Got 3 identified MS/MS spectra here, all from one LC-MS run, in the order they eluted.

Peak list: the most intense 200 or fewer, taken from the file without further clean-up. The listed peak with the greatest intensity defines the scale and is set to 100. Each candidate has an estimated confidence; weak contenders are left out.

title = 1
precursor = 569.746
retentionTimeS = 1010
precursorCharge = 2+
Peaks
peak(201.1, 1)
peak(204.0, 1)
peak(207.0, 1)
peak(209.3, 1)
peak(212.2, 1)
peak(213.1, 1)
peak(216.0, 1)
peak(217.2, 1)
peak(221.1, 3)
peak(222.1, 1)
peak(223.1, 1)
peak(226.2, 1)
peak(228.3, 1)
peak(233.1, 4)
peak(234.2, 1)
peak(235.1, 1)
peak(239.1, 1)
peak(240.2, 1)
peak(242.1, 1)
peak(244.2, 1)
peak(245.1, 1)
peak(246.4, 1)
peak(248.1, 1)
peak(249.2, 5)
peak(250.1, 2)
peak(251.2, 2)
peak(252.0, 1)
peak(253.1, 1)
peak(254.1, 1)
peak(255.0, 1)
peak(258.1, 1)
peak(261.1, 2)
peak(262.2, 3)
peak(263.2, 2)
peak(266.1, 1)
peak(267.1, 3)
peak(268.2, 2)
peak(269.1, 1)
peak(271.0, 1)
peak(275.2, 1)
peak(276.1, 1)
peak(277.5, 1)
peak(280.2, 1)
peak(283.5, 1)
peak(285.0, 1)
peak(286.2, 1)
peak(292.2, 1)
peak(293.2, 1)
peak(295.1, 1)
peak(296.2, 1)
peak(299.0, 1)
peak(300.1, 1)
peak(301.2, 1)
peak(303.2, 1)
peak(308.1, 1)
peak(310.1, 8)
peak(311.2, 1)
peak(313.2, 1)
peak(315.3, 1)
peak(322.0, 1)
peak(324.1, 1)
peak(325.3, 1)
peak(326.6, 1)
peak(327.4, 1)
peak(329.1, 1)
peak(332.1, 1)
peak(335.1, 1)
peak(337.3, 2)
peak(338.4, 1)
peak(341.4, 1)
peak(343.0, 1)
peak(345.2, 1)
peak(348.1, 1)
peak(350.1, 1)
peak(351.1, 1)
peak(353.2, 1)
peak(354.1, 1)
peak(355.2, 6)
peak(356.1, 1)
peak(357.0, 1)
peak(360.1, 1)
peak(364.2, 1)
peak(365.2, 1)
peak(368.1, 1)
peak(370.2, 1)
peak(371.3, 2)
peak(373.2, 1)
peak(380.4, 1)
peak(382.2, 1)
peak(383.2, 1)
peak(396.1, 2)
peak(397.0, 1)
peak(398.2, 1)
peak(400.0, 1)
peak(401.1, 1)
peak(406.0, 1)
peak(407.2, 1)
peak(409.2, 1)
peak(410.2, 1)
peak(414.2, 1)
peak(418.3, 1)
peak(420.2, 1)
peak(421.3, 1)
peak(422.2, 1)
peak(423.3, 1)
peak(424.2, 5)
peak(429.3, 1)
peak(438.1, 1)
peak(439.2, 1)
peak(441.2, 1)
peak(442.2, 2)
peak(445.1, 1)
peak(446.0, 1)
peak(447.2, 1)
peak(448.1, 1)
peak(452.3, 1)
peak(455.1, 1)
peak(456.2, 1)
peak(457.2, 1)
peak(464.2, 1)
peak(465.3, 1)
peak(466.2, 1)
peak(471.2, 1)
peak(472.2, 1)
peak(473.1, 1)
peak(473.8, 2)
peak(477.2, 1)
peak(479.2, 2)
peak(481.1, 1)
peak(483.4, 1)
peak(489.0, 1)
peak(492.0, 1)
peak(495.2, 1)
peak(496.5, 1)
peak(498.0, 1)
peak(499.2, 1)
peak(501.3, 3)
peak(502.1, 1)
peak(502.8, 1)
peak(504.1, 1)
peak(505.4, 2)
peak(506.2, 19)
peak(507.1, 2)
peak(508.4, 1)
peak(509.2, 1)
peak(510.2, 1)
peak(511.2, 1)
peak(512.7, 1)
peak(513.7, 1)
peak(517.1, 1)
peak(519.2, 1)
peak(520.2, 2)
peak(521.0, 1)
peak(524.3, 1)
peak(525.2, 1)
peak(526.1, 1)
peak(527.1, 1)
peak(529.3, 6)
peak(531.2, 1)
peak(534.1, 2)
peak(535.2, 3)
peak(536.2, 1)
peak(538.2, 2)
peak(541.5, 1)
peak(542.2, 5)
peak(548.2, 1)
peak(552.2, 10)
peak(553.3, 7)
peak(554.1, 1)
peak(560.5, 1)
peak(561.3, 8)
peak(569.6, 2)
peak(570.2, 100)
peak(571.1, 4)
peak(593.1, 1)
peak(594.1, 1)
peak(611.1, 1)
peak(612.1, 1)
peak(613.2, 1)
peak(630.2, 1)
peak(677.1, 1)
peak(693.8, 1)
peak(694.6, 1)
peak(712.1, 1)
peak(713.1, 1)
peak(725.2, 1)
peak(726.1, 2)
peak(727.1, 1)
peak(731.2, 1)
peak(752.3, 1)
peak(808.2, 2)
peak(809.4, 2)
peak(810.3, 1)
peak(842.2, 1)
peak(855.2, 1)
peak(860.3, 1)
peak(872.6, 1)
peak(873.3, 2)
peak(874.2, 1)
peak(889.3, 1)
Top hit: EHM(+15.99)NTTFDK - very likely
Bonds covered: 5 of 8; Taxon: Bacillus subtilis
Ions assigned:
- b2-18, 249.2
- y2, 262.2
- b2, 267.1
- b3-18, 396.1
- y3, 409.2
- b3, 414.2
- y8^2, 505.4

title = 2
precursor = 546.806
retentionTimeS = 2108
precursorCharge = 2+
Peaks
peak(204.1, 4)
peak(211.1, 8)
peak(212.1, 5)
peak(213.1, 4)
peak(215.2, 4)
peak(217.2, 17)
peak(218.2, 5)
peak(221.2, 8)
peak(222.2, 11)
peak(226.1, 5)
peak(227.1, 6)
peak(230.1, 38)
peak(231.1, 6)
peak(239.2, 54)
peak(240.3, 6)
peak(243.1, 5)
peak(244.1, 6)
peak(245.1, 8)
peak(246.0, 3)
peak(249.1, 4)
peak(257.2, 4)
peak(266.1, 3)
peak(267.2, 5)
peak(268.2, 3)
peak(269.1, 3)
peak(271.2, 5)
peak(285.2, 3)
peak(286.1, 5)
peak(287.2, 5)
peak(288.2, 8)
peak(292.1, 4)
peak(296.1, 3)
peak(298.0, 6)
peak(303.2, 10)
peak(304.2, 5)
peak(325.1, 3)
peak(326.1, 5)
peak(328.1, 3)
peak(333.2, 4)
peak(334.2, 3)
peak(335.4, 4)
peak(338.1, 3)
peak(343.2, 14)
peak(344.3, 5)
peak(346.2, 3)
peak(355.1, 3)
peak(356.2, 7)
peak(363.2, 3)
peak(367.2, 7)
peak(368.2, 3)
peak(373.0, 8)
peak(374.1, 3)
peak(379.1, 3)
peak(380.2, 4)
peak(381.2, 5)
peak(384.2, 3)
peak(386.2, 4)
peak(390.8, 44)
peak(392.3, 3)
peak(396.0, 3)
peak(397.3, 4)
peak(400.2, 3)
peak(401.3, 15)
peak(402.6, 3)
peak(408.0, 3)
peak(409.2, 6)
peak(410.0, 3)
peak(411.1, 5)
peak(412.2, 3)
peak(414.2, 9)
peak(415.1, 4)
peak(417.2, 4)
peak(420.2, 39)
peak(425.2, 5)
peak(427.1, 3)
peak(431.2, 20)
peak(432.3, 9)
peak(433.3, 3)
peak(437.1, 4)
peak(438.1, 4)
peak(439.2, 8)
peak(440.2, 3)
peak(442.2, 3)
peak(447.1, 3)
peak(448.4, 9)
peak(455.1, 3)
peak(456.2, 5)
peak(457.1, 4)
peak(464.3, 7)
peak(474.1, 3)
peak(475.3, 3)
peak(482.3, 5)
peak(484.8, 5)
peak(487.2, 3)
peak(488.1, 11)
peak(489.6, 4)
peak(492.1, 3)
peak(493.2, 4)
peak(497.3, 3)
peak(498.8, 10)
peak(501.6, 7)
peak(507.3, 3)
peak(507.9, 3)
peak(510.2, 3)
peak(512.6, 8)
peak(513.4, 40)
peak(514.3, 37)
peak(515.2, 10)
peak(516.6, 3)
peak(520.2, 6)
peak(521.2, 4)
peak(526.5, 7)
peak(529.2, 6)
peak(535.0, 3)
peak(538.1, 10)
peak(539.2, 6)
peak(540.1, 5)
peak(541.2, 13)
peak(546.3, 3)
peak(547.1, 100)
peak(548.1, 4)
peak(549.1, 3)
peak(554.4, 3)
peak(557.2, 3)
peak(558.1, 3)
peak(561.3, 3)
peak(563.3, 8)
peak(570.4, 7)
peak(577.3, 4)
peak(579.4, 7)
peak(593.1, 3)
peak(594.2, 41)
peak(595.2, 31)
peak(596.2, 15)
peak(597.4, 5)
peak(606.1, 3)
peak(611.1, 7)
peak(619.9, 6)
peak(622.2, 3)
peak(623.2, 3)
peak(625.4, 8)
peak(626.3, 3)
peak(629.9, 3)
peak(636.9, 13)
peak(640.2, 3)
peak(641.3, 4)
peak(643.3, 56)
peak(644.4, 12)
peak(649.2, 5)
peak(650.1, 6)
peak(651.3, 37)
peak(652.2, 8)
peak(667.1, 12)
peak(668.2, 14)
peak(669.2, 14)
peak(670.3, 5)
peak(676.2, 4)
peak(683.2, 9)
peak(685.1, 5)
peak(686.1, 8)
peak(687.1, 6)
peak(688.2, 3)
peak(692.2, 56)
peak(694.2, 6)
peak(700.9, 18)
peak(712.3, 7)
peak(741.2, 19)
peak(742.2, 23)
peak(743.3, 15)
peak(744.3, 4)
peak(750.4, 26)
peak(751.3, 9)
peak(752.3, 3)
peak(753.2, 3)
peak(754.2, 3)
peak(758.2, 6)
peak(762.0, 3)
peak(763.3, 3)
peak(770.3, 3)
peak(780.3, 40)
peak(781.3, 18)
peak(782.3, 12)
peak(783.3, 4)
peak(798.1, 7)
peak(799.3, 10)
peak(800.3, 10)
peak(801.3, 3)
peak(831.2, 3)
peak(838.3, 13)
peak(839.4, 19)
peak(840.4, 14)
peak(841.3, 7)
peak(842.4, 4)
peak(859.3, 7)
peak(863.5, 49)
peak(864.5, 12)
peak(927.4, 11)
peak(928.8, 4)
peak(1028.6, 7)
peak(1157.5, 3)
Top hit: TQLVYAIER - very likely
Bonds covered: 5 of 8; Taxon: Bacillus subtilis
Ions assigned:
- b2, 230.1
- b3-18, 325.1
- b3, 343.2
- y3, 417.2
- b4-17, 425.2
- b4, 442.2
- y4, 488.1
- prec-18^2, 538.1
- y5, 651.3
- y5 13C, 652.2
- b6, 676.2
- y6, 750.4
- y6 13C, 751.3
- y7, 863.5
- y7 13C, 864.5

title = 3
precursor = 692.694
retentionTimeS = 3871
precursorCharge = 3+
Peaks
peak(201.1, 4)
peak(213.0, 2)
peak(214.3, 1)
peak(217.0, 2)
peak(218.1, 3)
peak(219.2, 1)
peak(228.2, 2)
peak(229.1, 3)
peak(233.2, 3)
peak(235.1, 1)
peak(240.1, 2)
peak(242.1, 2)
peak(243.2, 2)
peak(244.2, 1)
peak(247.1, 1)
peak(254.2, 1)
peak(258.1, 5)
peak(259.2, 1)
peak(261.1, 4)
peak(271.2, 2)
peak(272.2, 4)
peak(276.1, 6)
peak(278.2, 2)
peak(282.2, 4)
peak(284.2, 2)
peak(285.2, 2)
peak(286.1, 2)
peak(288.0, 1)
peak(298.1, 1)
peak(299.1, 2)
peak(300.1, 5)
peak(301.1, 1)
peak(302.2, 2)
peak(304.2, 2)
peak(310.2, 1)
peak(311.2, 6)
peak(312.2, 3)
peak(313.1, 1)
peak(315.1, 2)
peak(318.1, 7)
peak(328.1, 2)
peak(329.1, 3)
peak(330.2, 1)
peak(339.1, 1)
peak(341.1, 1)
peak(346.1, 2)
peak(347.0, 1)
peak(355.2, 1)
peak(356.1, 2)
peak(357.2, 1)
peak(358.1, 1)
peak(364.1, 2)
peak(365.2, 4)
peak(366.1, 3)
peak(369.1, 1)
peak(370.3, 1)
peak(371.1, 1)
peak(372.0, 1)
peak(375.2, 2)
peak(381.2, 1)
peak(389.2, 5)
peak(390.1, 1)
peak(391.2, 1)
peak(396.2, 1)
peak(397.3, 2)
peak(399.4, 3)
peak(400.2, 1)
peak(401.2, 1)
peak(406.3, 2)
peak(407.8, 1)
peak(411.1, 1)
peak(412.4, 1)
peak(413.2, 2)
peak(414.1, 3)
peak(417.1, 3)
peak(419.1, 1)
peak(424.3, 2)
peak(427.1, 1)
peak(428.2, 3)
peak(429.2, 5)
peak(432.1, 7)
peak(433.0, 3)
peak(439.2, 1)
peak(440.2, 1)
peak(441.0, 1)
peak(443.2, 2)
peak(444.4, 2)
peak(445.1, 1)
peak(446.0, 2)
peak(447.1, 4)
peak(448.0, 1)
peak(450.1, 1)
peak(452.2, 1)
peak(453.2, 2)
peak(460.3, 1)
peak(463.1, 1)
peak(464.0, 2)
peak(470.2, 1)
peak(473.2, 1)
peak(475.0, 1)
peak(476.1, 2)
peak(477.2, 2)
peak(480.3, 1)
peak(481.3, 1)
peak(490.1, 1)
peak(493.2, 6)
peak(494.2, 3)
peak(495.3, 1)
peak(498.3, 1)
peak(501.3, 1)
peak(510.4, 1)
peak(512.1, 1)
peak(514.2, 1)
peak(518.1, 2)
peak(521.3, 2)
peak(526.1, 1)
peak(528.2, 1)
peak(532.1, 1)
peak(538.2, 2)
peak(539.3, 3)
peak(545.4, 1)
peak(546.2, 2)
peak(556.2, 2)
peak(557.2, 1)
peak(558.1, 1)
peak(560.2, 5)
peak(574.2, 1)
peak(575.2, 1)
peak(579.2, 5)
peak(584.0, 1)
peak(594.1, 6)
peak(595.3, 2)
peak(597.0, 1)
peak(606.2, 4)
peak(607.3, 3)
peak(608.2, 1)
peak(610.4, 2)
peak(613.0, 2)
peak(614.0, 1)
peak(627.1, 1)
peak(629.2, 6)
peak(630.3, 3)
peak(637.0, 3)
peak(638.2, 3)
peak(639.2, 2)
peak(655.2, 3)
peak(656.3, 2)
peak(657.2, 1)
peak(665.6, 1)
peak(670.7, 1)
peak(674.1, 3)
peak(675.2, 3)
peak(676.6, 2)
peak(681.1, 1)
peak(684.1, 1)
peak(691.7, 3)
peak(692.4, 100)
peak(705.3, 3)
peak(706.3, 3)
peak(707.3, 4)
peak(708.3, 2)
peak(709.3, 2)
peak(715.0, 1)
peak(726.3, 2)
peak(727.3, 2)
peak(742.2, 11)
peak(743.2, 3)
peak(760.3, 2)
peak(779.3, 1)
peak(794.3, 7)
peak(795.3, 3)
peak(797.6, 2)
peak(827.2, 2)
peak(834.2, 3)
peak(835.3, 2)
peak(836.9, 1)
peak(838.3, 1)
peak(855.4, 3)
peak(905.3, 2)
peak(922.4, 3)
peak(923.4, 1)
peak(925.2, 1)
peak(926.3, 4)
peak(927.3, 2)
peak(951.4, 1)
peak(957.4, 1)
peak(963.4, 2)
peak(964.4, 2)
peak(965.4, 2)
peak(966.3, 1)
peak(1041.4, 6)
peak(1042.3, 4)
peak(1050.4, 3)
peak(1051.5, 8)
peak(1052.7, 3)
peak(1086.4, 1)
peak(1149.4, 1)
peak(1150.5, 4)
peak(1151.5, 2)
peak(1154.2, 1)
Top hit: REIDDILADLQSLTSQMK - near certain
Bonds covered: 11 of 17; Taxon: Bacillus subtilis
Ions assigned:
- b2, 286.1
- y4, 493.2
- b4, 514.2
- b9^2, 521.3
- y5, 594.1
- y5 13C, 595.3
- b5, 629.2
- b5 13C, 630.3
- y6, 707.3
- y6 13C, 708.3
- b6 or b13^2, 742.2
- y7, 794.3
- y7 13C, 795.3
- b7, 855.4
- y8, 922.4
- y8 13C, 923.4
- b8, 926.3
- b8 13C, 927.3
- b9, 1041.4
- b9 13C, 1042.3
- y10, 1150.5
- y10 13C, 1151.5

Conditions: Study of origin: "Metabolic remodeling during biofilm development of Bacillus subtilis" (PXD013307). Sample organism: Bacillus subtilis subsp. subtilis NCIB 3610 = ATCC 6051 = DSM 10. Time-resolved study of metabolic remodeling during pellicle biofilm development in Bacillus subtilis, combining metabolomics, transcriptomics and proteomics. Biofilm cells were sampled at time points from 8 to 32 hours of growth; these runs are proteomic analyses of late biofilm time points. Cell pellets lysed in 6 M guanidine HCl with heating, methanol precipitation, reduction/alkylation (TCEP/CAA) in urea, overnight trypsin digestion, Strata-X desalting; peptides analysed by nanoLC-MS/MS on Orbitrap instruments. Conditions of this sample: strain: NCIB 3610; material: pellicle biofilm cells; time: 28 h. Enzymatic digestion was performed using trypsin. Fragmentation was done with HCD. Low-resolution MS/MS; allow 0.5 m/z on fragment masses.